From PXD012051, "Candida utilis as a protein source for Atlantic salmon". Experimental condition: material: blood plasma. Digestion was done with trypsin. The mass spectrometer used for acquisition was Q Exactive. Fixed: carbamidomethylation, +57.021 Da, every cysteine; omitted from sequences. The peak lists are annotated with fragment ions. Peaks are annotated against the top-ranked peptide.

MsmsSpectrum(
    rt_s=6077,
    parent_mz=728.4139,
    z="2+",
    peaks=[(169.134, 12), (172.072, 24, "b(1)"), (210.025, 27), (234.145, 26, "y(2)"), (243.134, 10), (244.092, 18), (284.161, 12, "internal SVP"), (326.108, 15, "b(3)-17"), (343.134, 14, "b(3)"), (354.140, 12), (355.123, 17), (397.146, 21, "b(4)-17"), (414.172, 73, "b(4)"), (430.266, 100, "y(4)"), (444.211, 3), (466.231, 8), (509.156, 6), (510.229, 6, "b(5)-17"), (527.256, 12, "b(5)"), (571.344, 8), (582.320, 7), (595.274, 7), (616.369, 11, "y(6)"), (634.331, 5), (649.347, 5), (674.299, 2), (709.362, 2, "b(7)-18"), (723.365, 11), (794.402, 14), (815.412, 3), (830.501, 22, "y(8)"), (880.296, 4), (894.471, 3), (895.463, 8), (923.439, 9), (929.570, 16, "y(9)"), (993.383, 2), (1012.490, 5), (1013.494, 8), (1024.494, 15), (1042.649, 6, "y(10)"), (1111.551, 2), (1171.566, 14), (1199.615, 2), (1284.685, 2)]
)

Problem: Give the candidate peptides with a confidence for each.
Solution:
1) [+43.0058]-QGNALVTLSVPVSK (confidence 90%)

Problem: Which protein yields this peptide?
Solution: Complement C3 (LOC106595495, A0A1S3QRL5), residues 516 to 529 (shared; other genes: 2).